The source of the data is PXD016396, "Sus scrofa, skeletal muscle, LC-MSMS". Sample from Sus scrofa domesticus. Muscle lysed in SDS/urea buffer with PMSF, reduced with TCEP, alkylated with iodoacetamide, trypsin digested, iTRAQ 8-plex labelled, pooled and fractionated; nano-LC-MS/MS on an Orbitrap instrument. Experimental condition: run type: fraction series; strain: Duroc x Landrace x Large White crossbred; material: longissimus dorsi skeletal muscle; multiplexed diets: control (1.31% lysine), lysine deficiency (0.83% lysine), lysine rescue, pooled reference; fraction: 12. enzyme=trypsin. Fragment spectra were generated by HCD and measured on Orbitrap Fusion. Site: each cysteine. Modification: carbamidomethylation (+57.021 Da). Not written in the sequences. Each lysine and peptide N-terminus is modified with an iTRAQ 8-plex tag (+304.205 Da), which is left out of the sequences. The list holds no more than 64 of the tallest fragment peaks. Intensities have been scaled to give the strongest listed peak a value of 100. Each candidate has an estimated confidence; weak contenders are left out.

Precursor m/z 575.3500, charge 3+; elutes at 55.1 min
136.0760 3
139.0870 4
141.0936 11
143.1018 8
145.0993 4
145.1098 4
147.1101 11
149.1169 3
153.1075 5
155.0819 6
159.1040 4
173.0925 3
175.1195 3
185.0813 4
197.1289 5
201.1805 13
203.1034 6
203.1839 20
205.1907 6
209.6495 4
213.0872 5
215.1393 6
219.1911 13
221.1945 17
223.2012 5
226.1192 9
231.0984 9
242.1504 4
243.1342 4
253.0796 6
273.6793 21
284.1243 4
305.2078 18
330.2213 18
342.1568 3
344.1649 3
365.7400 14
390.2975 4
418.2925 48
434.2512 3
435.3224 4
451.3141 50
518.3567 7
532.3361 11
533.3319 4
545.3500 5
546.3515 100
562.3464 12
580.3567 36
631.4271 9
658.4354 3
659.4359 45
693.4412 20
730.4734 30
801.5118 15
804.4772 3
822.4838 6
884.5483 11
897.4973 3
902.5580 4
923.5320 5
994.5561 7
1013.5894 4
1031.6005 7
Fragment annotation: 155.0819: internal-AT-H2O | 173.0925: internal-AT | 203.1034: internal-TE-CO | 213.0872: internal-TE-H2O | 215.1393: internal-EL-CO | 231.0984: internal-TE | 242.1504: internal-QI | 243.1342: internal-EL | 390.2975: a1 | 418.2925: b1 | 451.3141: y1 | 518.3567: a2 | 546.3515: b2 | 562.3464: y2-H2O | 580.3567: y2 | 659.4359: b3 | 693.4412: y3 | 730.4734: b4 | 801.5118: b5 | 804.4772: y4-H2O | 822.4838: y4 | 884.5483: b6-H2O | 902.5580: b6 | 923.5320: y5 | 994.5561: y6 | 1013.5894: b7-H2O | 1031.6005: b7
Match: LQIAATELEK (confidence 99%)
Chemical formula: C63[13C]14H134N18[15N]2O23
Monoisotopic mass: 1723.0341 Da
Matched intensity: 62%
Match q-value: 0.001